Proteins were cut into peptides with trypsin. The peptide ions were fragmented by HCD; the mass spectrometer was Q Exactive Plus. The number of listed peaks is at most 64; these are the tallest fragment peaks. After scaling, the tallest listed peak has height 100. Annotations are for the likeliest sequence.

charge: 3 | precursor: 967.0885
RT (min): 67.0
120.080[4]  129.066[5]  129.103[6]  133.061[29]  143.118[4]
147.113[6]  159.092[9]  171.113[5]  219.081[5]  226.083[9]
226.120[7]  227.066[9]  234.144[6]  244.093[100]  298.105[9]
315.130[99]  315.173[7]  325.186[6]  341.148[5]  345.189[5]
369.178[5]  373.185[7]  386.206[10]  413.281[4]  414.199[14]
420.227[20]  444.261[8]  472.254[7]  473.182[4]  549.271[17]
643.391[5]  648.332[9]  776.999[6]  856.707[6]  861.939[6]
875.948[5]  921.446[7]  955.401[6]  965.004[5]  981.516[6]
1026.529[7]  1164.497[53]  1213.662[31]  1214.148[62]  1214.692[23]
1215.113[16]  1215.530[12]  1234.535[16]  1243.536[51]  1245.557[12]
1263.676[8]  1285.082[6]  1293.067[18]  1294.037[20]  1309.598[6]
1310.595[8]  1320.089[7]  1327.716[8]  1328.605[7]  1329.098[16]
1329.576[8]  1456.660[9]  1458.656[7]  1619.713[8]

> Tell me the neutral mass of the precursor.
2898.244 Da, where the mass equals 3 times (m/z − 1.00728).

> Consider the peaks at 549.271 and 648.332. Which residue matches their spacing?
The distance between the peaks is 99.061, which fits the residue mass of valine (V), 99.068.

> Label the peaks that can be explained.
y1 +K at 147.113, y2 +S at 234.144, y3 +W at 420.227, y4 +E at 549.271, y5 +V at 648.332, y7 +C[+57.0215]I at 921.446, y10 +C[+57.0215]LD at 1309.598, y11 +F at 1456.660, y12 +Y at 1619.713, y18++ at 1164.497, y20++ +GT at 1243.536, y21++ +V at 1293.067, y22++ +A at 1328.605, b2 +DQ at 244.093, b3 +A at 315.130, b4 +V at 414.199, y1-H2O at 129.103, y20-H2O++ at 1234.535, y22-NH3++ at 1320.089, b2-H2O at 226.083, b2-NH3 at 227.066, b3-NH3 at 298.105, a4 at 386.206, internal AV-CO at 143.118, internal AV at 171.113, internal PEN at 341.148, imm(F) at 120.080, imm(W) at 159.092, y10 isotope at 1310.595, y22++ isotope at 1329.098

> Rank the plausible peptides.
DQAVGTPENC[+57.0215]AHYFC[+57.0215]LDC[+57.0215]IVEWSK (almost certain)